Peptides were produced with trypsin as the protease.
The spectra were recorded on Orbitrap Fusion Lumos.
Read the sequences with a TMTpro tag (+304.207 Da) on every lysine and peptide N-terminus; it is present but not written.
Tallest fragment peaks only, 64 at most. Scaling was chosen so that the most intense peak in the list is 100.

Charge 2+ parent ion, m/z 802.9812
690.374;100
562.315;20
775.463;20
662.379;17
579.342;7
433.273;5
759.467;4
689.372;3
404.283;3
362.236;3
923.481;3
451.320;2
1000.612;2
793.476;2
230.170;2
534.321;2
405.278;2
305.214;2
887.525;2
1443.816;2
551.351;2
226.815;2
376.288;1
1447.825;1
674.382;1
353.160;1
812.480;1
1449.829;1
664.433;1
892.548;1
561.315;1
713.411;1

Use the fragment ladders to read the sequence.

The precursor at m/z 802.9812 with charge 2+ has a neutral mass of 1603.948 Da.

y series | from C-terminus | start H2O + H+ (19.018):
y1 451.320: +432.302 = K(+304.21)
y3 713.411: +262.091 = possibly D + F, or M + M (order not shown)
y4 812.480: +99.069 = V
Subtract the last y ion from the whole peptide (MH+): 792.48 = a stretch of undetermined residues

Starting from a proton (1.007), the b series reads from the N-terminus:
b1 404.283: +403.276 = V with the terminal +304.21
b2 551.351: +147.068 = F
b3 664.433: +113.082 = L/I
b4 793.476: +129.043 = E
b5 892.548: +99.072 = V
Remaining mass between the last b ion and MH+ - H2O: 694.40 = a stretch of undetermined residues

What the steps support is VFLEV[gap 262.091]K; they leave the rest open. L is written for L/I.

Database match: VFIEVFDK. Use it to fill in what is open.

Gap 262.091 -> FD (262.095)
Its calculated mass is 1603.947 Da, and the precursor gives 1603.948.

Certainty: very strong, 99%
Interpreted peaks:
775.463	b_4-H2O
404.283	b_1
451.320	y_1
793.476	b_4
305.214	whole tag
551.351	b_2
376.288	a_1
812.480	y_4
664.433	b_3
892.548	b_5
713.411	y_3